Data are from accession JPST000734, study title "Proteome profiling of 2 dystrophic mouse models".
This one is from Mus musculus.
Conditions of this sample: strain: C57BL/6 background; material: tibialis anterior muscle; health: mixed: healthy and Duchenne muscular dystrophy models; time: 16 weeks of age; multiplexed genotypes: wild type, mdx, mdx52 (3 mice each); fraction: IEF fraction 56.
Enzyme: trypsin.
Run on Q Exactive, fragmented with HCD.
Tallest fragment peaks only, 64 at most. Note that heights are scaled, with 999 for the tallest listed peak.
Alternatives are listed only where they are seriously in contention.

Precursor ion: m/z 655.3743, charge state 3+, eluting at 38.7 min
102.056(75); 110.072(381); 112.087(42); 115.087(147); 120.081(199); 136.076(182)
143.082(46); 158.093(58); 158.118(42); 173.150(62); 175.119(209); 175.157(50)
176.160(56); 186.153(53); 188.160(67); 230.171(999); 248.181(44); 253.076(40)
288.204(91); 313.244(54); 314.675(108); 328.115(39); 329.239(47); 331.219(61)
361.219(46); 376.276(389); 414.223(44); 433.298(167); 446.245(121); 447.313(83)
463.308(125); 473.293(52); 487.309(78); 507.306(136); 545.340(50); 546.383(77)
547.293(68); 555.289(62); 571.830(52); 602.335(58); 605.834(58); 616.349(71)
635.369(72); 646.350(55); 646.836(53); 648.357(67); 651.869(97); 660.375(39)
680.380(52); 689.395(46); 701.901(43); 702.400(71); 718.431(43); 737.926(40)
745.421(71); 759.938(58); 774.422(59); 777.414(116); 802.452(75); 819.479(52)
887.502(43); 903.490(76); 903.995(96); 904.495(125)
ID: [TMT6plex]-TDTLNITK[TMT6plex]EEVSR (strong, 90%)
PTMs: a TMT 6/10/11-plex tag on the N-terminus and a TMT 6/10/11-plex tag on K8; Theoretical neutral mass: 1963.0992 Da; Precursor error: +1.0 ppm; Share of listed intensity explained: 31%; Bonds covered: 9 of 12; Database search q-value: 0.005; Protein: Titin (Ttn, A2ASS6); Organism: Mus musculus; Cleavage: one end was not made by the enzyme; Residues whose order the peaks leave open: T7-E9, V11-S12
Matched peaks:
102.056	imm(E)
112.087	imm(R-NH3)
158.093	y1-NH3
175.119	y1
230.171	cleaved tag
331.219	b1
361.219	y3
446.245	b2
547.293	b3
660.375	b4
737.926	b9(2+)
759.938	y11(2+)
774.422	b5
802.452	b10(2+)
887.502	b6